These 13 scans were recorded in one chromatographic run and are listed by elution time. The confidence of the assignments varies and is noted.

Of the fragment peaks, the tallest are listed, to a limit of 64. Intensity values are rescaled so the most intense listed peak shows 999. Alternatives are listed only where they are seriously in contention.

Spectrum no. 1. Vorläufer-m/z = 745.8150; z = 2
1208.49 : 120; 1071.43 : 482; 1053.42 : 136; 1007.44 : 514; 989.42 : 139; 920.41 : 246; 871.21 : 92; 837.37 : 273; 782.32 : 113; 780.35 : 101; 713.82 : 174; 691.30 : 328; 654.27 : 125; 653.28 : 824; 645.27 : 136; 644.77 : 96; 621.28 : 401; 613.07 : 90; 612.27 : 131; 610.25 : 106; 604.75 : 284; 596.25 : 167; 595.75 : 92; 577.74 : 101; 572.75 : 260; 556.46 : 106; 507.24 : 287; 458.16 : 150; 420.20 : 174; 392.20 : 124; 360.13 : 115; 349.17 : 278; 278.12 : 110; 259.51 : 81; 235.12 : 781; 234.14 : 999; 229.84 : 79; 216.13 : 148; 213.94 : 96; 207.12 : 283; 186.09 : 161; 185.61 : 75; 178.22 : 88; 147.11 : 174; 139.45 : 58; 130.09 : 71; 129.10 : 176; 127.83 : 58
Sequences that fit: {"ANPHSM[Oxidation]GAW[Oxidation]SADSK": 0.75}
Explained peaks: 234.14: y(2), 653.28: y(12) 2+, 235.12: int. PH, 1007.44: y(10)-CH4SO, 1071.43: b(10), 621.28: y(12)-CH4SO 2+, 691.30: y(6)-H2O, 604.75: y(11) 2+, 207.12: int. PH-CO, 349.17: y(3), 837.37: y(8), 572.75: y(11)-CH4SO 2+, 920.41: y(9)-CH4SO, 129.10: y(1)-H2O, 147.11: y(1), 713.82: prec-CH4SO 2+, 420.20: b(4), 186.09: b(2), 216.13: y(2)-H2O, 1053.42: b(10)-H2O, 654.27: b(6), 392.20: a(4), 1208.49: y(11), 782.32: b(8), 780.35: y(7), 595.75: y(11)-H2O 2+, 130.09: y(1)-NH3

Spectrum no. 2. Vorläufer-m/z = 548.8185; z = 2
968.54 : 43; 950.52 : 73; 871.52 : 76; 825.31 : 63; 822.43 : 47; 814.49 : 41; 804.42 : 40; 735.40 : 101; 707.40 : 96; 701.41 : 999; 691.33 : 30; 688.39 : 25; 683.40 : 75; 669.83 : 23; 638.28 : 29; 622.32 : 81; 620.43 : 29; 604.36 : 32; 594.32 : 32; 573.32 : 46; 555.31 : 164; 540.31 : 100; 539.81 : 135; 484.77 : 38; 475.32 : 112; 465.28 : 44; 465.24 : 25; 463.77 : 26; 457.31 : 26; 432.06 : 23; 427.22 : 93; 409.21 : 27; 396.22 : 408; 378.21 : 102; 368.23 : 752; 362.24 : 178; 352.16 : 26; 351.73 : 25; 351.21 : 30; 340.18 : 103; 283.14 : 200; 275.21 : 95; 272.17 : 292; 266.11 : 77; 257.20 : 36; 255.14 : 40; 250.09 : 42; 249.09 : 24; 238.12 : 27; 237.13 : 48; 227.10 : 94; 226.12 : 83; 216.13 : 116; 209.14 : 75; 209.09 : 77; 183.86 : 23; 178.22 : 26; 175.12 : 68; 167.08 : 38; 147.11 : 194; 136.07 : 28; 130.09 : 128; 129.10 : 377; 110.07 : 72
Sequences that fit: {"KD[Dehydrated]GLPEISKK": 0.90}
Precursor error: -5.8 ppm
Explained peaks: 701.41: y(6), 368.23: a(4), 396.22: b(4), 129.10: y(1)-H2O, 283.14: b(3), 147.11: y(1), 362.24: y(3), 555.31: int. PEISK, 539.81: prec-H2O 2+, 130.09: y(1)-NH3, 216.13: int. SK, 475.32: y(4), 340.18: int. LPE, 378.21: b(4)-H2O, 735.40: b(7), 540.31: prec-NH3 2+, 707.40: a(7), 275.21: y(2), 227.10: int. PE, 427.22: int. PEIS, 226.12: b(2), 622.32: b(6), 266.11: b(3)-NH3, 209.09: b(2)-NH3, 871.52: y(8), 683.40: y(6)-H2O, 950.52: b(9), 822.43: b(8), 968.54: y(9), 814.49: y(7), 255.14: a(3), 804.42: b(8)-H2O, 484.77: y(9) 2+, 257.20: y(2)-H2O, 604.36: y(5), 594.32: a(6), 351.21: y(6) 2+, 457.31: y(4)-H2O

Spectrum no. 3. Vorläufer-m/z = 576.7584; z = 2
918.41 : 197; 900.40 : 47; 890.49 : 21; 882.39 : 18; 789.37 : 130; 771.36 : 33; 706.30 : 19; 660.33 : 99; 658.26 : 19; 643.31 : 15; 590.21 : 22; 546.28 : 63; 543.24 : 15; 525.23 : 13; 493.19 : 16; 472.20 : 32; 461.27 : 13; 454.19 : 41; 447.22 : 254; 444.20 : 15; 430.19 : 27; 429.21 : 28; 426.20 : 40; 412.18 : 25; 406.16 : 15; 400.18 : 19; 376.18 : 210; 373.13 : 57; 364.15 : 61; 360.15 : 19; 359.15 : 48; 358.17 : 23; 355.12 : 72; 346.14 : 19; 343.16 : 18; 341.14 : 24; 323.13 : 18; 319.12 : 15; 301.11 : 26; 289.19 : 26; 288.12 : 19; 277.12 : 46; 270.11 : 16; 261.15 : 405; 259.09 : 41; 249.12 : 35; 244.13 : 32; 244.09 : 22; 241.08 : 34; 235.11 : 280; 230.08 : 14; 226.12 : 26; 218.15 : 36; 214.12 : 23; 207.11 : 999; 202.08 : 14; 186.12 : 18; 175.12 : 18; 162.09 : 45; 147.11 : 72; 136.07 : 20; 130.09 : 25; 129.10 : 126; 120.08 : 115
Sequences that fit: {"SFEENVAN[Deamidated]NK": 0.90, "SFEENVANN[Deamidated]K": 0.10}
Positional isomers that this scan does not fully resolve.
Precursor error: -6.3 ppm
Explained peaks under the best match: 207.11: a(2), 261.15: y(2), 235.11: b(2), 447.22: y(4), 376.18: y(3), 918.41: y(8), 789.37: y(7), 129.10: y(1)-H2O, 120.08: imm(F), 660.33: y(6), 147.11: y(1), 355.12: int. EEN-H2O, 546.28: y(5), 364.15: b(3), 373.13: int. EEN, 359.15: y(3)-NH3, 900.40: y(8)-H2O, 277.12: int. FE, 259.09: int. EE, 249.12: int. FE-CO, 241.08: int. EE-H2O, 771.36: y(7)-H2O, 472.20: int. EENV, 244.13: y(2)-NH3, 429.21: y(4)-H2O, 430.19: y(4)-NH3, 301.11: int. AN[Deamidated]N, 130.09: y(1)-NH3, 358.17: y(3)-H2O, 214.12: int. NV, 590.21: b(5)-NH3, 244.09: int. EN, 400.18: int. NVAN[Deamidated], 346.14: b(3)-H2O, 706.30: b(6), 343.16: int. ENV, 186.12: int. NV-CO, 493.19: b(4), 643.31: y(6)-NH3, 406.16: int. FEE, 202.08: int. N[Deamidated]N-CO, 230.08: int. N[Deamidated]N

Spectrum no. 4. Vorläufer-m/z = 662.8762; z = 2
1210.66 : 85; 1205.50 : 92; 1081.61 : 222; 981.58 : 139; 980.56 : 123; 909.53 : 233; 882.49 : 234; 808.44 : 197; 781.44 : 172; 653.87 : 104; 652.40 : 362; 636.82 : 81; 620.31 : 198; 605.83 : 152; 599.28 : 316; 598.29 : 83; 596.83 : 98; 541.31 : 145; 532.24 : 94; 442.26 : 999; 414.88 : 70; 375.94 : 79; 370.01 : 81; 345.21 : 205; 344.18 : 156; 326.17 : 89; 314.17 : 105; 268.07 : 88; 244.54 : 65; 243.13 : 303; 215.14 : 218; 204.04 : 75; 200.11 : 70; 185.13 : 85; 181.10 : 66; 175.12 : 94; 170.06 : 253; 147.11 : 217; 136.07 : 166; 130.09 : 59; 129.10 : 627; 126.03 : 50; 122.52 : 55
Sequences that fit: {"IETAKEPLPPTK picked at isotope +1": 0.99}
Explained peaks: 442.26: y(4), 129.10: y(1)-H2O, 652.40: y(6), 243.13: b(2), 882.49: b(8), 909.53: y(8), 1081.61: y(10), 215.14: a(2), 147.11: y(1), 345.21: y(3), 781.44: y(7), 344.18: b(3), 605.83: y(11) 2+, 541.31: y(10) 2+, 981.58: y(9) iso1, 980.56: y(9), 596.83: y(11)-H2O 2+, 326.17: b(3)-H2O, 1210.66: y(11), 130.09: y(1)-NH3

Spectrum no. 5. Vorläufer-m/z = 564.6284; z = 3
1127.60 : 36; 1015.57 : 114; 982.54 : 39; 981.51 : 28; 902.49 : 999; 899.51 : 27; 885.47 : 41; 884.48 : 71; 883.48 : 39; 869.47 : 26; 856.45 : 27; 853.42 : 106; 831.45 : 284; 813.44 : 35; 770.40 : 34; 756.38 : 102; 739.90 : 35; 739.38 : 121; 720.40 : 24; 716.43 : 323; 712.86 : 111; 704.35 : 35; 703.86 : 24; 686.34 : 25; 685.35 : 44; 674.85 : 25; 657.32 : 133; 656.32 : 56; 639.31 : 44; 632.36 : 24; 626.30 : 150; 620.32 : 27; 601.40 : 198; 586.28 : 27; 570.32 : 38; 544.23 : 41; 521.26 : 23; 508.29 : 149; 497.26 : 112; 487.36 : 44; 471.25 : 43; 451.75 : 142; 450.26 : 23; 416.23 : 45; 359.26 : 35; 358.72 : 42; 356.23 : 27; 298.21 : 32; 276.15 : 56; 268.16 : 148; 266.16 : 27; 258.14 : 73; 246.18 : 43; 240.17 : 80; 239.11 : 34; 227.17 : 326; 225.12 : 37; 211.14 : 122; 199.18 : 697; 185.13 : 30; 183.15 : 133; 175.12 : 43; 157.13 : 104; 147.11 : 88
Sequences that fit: {"[Delta:H(2)C(2)]-IQINTDKNIEGHQR": 0.85}
Precursor error: -6.9 ppm
Explained peaks: 626.30: y(5), 268.16: b(2), 739.38: y(6), 497.26: y(4), 712.86: y(12) 2+, 853.42: y(7), 240.17: a(2), 656.32: y(11) 2+, 175.12: y(1), 704.35: y(12)-NH3 2+, 981.51: y(8), 686.34: b(12)-H2O 2+, 703.86: y(12)-H2O 2+

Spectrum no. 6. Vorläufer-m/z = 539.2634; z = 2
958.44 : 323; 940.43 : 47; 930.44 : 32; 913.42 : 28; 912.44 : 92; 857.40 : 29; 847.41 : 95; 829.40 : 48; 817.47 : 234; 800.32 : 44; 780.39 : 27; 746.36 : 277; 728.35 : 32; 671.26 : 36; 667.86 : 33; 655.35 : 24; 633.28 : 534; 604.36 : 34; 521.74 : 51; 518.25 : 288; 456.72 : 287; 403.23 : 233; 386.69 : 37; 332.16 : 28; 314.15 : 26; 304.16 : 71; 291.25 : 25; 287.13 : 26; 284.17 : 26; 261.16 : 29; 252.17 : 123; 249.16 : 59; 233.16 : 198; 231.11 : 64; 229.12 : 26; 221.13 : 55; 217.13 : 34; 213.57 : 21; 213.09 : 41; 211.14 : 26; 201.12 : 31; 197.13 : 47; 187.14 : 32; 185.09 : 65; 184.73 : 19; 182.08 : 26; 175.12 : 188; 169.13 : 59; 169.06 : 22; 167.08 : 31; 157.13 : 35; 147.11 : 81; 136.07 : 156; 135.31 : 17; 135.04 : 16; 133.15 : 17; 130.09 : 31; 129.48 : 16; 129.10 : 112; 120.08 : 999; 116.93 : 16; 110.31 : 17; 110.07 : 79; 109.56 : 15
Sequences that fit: {"FT[Dehydrated]TLDDVER": 0.85}
Precursor error: -1.5 ppm
Explained peaks: 120.08: imm(F), 633.28: y(5), 518.25: y(4), 456.72: y(8)-H2O 2+, 746.36: y(6), 403.23: y(3), 175.12: y(1), 847.41: y(7), 912.44: y(8)-H2O, 304.16: y(2), 185.09: int. T[Dehydrated]T, 231.11: b(2), 829.40: y(7)-H2O, 728.35: y(6)-H2O, 930.44: y(8), 167.08: int. T[Dehydrated]T-H2O, 201.12: int. LD-CO, 332.16: b(3), 913.42: y(8)-NH3, 287.13: y(2)-NH3, 314.15: b(3)-H2O, 229.12: int. LD

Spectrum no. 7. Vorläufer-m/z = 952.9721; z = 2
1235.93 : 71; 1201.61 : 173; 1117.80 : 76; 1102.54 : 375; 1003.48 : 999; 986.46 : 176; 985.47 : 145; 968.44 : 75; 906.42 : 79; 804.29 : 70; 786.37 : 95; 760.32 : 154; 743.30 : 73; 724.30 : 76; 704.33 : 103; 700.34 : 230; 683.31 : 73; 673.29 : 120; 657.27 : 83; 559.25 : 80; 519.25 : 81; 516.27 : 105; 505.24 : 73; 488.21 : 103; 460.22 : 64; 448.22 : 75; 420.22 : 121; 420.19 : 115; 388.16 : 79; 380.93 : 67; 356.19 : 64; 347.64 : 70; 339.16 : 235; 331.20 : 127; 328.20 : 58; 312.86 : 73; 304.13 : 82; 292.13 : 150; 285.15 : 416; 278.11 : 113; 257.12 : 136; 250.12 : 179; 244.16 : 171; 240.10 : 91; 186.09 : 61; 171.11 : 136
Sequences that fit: {"VANYQQVVPSTW[Oxidation]NASPK": 0.75}
Explained peaks: 1003.48: y(9), 285.15: b(3), 1102.54: y(10), 700.34: y(6)-H2O, 250.12: int. NY-CO, 1201.61: y(11), 244.16: y(2), 292.13: int. YQ, 985.47: y(9)-H2O, 257.12: int. QQ, 171.11: b(2), 331.20: y(3), 420.22: a(4), 673.29: int. PSTW[Oxidation]NA, 420.19: int. YQQ, 278.11: int. NY, 516.27: y(5), 704.33: b(6), 488.21: int. PSTW[Oxidation], 786.37: b(7)-NH3, 304.13: int. TW[Oxidation], 519.25: int. YQQV, 559.25: b(5)-NH3, 388.16: int. W[Oxidation]NA, 906.42: y(8), 448.22: b(4), 356.19: int. QQV, 186.09: int. AN

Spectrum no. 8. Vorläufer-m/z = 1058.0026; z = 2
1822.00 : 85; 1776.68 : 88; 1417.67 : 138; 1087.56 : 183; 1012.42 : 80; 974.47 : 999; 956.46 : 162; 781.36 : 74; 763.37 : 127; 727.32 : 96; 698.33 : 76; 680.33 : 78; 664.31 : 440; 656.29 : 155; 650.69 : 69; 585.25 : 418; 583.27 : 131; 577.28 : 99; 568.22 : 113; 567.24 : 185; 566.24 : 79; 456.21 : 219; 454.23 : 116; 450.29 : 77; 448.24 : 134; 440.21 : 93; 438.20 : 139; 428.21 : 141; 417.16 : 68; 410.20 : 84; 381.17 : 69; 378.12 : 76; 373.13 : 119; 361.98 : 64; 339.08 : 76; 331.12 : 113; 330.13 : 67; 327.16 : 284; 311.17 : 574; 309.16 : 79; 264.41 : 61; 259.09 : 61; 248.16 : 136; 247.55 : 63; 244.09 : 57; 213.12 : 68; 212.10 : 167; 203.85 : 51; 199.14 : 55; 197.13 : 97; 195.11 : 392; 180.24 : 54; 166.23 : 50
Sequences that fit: {"[Acetyl]-LGNEELTNDIPNVSEEATK": 0.70}
Explained peaks: 974.47: y(9), 311.17: int. PNV, 664.31: y(6), 585.25: b(5), 195.11: b(2)-H2O, 327.16: b(3), 456.21: b(4), 567.24: b(5)-H2O, 1087.56: y(10), 212.10: int. PN, 956.46: y(9)-H2O, 656.29: int. PNVSEE, 428.21: a(4), 438.20: b(4)-H2O, 1417.67: y(13), 248.16: y(2), 448.24: y(4), 763.37: y(7), 373.13: int. NEE, 568.22: b(5)-NH3, 331.12: int. TND, 577.28: y(5), 440.21: int. NDIP, 309.16: b(3)-H2O, 698.33: b(6), 781.36: b(7)-H2O, 417.16: int. SEEA, 213.12: b(2), 330.13: int. EEA, 259.09: int. EE, 244.09: int. NE

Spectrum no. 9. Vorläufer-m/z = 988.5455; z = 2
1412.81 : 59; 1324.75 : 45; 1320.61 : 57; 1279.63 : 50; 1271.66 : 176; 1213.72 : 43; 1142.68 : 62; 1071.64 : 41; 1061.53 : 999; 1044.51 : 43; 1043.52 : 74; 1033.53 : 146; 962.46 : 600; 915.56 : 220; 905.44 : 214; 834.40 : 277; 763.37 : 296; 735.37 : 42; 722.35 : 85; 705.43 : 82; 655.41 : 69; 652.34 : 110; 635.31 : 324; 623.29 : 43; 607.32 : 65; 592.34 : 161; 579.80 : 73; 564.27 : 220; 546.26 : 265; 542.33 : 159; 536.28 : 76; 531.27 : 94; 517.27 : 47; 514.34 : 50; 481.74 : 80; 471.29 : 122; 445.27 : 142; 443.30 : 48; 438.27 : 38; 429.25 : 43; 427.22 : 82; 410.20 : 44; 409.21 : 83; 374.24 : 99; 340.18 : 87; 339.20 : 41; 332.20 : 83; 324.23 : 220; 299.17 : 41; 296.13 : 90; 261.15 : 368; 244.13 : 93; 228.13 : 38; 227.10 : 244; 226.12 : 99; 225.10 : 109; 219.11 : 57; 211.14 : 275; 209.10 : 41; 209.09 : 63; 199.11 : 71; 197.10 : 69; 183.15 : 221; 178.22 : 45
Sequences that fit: {"[Delta:H(2)C(2)]-EAISHAQAAGVPIIFAINK": 0.85}
Precursor error: -6.4 ppm
Explained peaks: 1061.53: b(11), 962.46: b(10), 261.15: y(2), 635.31: b(6), 763.37: b(7), 834.40: b(8), 211.14: int. PI, 546.26: b(5)-H2O, 227.10: b(2), 183.15: int. PI-CO, 564.27: b(5), 915.56: y(8), 324.23: int. PII, 905.44: b(9), 1271.66: b(13), 592.34: y(5), 542.33: int. PIIFA, 1033.53: a(11), 445.27: y(4), 471.29: int. PIIF, 225.10: int. SH, 374.24: y(3), 531.27: b(11) 2+, 244.13: y(2)-NH3, 296.13: int. SHA, 340.18: b(3), 332.20: int. IFA, 409.21: b(4)-H2O, 705.43: y(6), 427.22: b(4), 481.74: b(10) 2+, 536.28: a(5), 1043.52: b(11)-H2O, 579.80: b(12) 2+, 199.11: a(2), 655.41: int. PIIFAI, 197.10: int. SH-CO, 607.32: a(6), 209.09: b(2)-H2O, 1142.68: y(11), 1412.81: y(14), 219.11: int. FA, 1324.75: y(13)-NH3, 1213.72: y(12), 1044.51: b(11)-NH3, 735.37: a(7), 209.10: int. HA, 1071.64: y(10), 299.17: int. AIN, 228.13: int. IN

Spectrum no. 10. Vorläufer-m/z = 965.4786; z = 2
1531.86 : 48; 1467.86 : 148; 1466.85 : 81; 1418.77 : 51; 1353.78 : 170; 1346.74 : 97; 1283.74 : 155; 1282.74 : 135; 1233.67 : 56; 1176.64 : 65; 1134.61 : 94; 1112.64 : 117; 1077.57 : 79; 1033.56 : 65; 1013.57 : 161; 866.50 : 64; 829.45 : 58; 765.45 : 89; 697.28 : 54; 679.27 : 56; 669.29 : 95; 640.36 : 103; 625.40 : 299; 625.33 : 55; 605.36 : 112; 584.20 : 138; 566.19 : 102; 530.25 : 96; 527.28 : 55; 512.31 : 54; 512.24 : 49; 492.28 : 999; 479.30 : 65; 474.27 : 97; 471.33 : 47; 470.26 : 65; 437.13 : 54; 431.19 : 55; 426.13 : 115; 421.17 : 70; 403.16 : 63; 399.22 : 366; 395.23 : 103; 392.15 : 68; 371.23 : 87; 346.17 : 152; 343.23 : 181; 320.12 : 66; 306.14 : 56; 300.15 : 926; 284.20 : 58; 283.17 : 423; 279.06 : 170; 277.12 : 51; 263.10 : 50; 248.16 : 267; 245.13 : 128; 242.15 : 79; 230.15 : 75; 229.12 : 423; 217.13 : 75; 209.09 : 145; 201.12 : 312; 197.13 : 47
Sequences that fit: {"TGFDM[Dioxidation]IVTGSGQVIPFTK": 0.90}
Precursor error: -6.6 ppm
Explained peaks: 492.28: y(4), 248.16: y(2), 346.17: int. PFT, 584.20: b(5), 426.13: int. FDM[Dioxidation], 605.36: y(5), 395.23: y(3), 566.19: b(5)-H2O, 474.27: y(4)-H2O, 669.29: a(6), 1134.61: y(11), 371.23: int. IVTG, 230.15: y(2)-H2O, 421.17: b(4), 392.15: int. DM[Dioxidation]I, 320.12: int. GFD, 1033.56: y(10), 403.16: b(4)-H2O, 1233.67: y(12), 306.14: b(3), 679.27: b(6)-H2O, 697.28: b(6)

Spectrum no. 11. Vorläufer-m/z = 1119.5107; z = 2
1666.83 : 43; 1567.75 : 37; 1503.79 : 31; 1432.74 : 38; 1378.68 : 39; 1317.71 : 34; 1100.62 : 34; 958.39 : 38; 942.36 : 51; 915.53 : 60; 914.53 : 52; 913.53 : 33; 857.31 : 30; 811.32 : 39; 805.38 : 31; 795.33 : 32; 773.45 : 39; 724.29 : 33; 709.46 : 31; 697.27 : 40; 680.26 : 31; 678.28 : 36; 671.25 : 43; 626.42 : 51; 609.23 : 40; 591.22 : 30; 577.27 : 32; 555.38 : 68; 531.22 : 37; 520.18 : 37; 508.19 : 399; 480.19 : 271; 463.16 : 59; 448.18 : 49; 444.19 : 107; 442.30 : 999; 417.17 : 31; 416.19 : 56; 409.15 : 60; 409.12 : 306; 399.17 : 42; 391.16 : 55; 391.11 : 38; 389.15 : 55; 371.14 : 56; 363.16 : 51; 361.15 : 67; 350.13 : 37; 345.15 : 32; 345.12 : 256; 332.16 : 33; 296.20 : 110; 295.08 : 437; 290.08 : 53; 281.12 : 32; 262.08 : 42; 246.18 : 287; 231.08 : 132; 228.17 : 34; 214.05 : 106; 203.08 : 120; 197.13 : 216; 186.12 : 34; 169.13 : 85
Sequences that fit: {"M[Dioxidation]MNVYADFAENFM[Oxidation]AIPVVK": 0.55, "MM[Dioxidation]NVYADFAENFM[Oxidation]AIPVVK": 0.35}
Positional isomers that this scan does not fully resolve.
Explained peaks under the best match: 442.30: y(4), 295.08: b(2), 508.19: b(4), 409.12: b(3), 246.18: y(2), 480.19: a(4), 197.13: int. PV, 296.20: int. PVV, 169.13: int. PV-CO, 555.38: y(5), 409.15: int. NFM[Oxidation], 391.16: int. ENF, 626.42: y(6), 1666.83: y(15)-CH4SO, 671.25: b(5), 773.45: y(7), 391.11: b(3)-H2O, 1432.74: y(13)-CH4SO, 350.13: int. YAD, 1317.71: y(12)-CH4SO, 228.17: y(2)-H2O, 332.16: int. M[Oxidation]AI, 345.15: int. MNV, 1503.79: y(14)-CH4SO, 709.46: y(7)-CH4SO, 857.31: b(7)

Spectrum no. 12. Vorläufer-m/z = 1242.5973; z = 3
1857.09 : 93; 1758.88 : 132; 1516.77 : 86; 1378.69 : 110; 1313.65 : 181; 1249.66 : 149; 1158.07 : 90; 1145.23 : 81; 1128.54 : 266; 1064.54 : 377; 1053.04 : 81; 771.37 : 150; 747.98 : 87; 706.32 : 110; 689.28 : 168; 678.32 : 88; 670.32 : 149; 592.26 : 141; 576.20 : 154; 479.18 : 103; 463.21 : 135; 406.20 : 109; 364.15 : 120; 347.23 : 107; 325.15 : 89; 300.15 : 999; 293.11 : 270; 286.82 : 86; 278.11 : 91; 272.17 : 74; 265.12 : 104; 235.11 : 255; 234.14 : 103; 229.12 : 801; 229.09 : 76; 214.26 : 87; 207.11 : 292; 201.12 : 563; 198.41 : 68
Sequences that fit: {"DLAYELGGSYNNLFVVFATAHEGKPM[Oxidation]LTC[Carbamidomethyl]YISK picked at isotope +1": 0.75, "DLAYELGGSYN[Deamidated]NLFVVFATAHEGKPM[Oxidation]LTC[Carbamidomethyl]YISK": 0.05}
A deamidated peptide is hard to tell from a heavier isotope of the unmodified one.
Explained peaks under the best match: 300.15: b(3), 229.12: b(2), 201.12: a(2), 1064.54: y(9)-CH4SO, 207.11: int. AY-CO, 293.11: int. YE, 1128.54: y(9), 235.11: int. AY, 1313.65: y(11), 771.37: y(6), 670.32: y(5), 1249.66: y(11)-CH4SO, 592.26: b(5), 463.21: b(4), 1758.88: y(16)-CH4SO, 364.15: int. AYE, 1378.69: y(12)-CH4SO, 406.20: int. YEL, 347.23: y(3), 265.12: int. YE-CO, 234.14: y(2), 278.11: int. YN, 1158.07: y(20) 2+, 229.09: int. NN

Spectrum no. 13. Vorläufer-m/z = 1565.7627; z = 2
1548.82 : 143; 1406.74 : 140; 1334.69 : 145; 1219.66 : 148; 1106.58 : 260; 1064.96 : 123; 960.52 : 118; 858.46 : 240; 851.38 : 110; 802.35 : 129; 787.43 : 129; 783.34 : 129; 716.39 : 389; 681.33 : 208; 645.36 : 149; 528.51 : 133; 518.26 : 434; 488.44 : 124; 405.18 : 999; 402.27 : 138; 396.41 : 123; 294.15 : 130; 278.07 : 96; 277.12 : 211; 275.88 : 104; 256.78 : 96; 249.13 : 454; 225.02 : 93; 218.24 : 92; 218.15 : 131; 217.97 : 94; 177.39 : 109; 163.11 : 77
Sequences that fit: {"M[Dioxidation]IQIYNTTEEINTAAADLFTAAAQDAIAK": 0.40}
Explained peaks: 405.18: b(3), 249.13: a(2), 518.26: b(4), 716.39: y(7), 1106.58: y(11), 858.46: y(9), 277.12: b(2), 681.33: b(5), 645.36: y(6), 1219.66: y(12), 1334.69: y(13), 402.27: y(4), 218.15: y(2), 787.43: y(8)

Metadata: This sample is of Flavobacterium johnsoniae UW101 origin. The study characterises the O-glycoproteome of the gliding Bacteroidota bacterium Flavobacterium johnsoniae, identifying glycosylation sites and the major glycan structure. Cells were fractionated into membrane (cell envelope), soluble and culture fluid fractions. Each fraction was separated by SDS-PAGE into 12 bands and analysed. Experimental condition: strain: UW101; material: soluble fraction; extract: SDS-PAGE gel bands, trypsin digest. Digestion of the proteins employed trypsin. Mass spectrometer used: Orbitrap Fusion Lumos.